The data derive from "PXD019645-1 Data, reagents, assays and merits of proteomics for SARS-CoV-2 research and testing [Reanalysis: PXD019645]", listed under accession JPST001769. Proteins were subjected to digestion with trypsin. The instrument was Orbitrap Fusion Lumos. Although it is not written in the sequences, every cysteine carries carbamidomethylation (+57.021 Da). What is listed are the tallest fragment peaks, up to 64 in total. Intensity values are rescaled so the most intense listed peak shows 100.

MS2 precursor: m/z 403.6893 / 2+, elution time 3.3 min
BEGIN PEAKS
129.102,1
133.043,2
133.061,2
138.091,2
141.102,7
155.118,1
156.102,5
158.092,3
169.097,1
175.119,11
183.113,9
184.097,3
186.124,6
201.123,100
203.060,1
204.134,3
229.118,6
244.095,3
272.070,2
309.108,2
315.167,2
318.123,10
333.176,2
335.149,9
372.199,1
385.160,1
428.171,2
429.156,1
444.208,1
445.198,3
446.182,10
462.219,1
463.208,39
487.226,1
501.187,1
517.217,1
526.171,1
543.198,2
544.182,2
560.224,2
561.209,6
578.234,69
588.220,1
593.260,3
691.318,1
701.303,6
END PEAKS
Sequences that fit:
- NVMEEGK	90%
Modifications: none; Bonds covered: 4 of 6; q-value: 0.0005; Residues whose order the peaks leave open: N1-V2, G6-K7
Marked peaks: 129.102 [y1-H2O] | 186.124 [a2] | 204.134 [y2] | 315.167 [y3-H2O] | 333.176 [y3] | 444.208 [y4-H2O] | 445.198 [y4-NH3] | 462.219 [y4] | 593.260 [y5]